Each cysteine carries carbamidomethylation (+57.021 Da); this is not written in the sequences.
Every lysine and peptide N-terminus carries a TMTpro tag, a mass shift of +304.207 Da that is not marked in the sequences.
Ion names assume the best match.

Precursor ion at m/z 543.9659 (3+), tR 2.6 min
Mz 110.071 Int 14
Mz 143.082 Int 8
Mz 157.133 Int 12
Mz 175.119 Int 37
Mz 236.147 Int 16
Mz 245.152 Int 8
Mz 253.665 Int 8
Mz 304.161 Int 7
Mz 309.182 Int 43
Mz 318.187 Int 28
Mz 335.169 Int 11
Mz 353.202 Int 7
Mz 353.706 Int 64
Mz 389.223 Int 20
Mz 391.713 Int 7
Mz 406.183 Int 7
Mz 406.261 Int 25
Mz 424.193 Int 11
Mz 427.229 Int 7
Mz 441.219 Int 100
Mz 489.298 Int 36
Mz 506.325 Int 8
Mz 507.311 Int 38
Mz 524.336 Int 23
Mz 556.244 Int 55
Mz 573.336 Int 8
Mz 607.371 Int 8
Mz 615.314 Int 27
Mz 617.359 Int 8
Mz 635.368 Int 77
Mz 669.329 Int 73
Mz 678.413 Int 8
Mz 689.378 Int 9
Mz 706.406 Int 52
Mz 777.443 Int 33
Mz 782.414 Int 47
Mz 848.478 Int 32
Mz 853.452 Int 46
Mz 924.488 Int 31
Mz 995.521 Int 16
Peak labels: y1 = 175.119; y2 = 304.161; y3 = 441.219; y4 = 556.244; y5 = 669.329; y5^2 = 335.169; y6 = 782.414; y6^2 = 391.713; y7 = 853.452; y7^2 = 427.229; y8 = 924.488; y9 = 995.521; b1 = 406.261; b2 = 507.311; b3 = 635.368; b4 = 706.406; b5 = 777.443; b6 = 848.478; y3-NH3 = 424.193; b2-H2O = 489.298; b3-H2O = 617.359; b4-NH3 = 689.378; a3 = 607.371; a4 = 678.413; AA internal = 143.082; immonium H = 110.071
Peptide candidates: {"TTQAAAIIDHER": "firm"}
Molecular formula: C63[13C]7H117N19[15N]2O23
Error: -2.9 ppm
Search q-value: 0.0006
Observed mass: 1628.876 Da
Residues whose order the peaks leave open: none

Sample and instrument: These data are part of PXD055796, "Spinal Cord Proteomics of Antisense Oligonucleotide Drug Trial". Species sampled: Homo sapiens. Conditions of this sample: run type: fraction series; material: spinal cord tissue; extract: high-pH reversed-phase peptide fraction; fraction: 55. The peptides result from digestion with trypsin. Instrument: Orbitrap Astral; fragmentation: HCD.